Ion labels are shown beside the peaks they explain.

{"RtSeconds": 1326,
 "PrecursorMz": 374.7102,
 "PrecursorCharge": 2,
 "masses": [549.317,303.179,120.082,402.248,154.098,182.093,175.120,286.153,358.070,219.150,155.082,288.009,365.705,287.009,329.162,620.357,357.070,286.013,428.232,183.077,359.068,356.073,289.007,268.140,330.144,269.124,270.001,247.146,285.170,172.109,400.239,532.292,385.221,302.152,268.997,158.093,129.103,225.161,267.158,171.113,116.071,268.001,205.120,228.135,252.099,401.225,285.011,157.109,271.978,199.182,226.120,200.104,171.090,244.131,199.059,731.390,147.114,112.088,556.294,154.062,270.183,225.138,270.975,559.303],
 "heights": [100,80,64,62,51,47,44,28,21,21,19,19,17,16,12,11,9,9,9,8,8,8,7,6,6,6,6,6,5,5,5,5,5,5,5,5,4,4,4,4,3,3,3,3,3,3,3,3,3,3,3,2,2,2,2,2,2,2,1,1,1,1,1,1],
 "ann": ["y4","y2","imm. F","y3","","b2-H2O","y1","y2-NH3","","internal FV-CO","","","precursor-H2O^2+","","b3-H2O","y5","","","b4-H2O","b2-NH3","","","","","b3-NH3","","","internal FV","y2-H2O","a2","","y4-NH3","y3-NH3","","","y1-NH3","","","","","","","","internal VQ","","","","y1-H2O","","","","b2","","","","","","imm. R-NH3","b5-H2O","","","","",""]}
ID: QAFVQR (prob. 0.99)
Monoisotopic mass: 747.4028 Da
Error: +4.1 ppm
Share of listed intensity explained: 68%
Order not shown by the fragments: none

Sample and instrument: Taxon: Homo sapiens. Proteolysis was carried out with trypsin. Fragmentation type: HCD.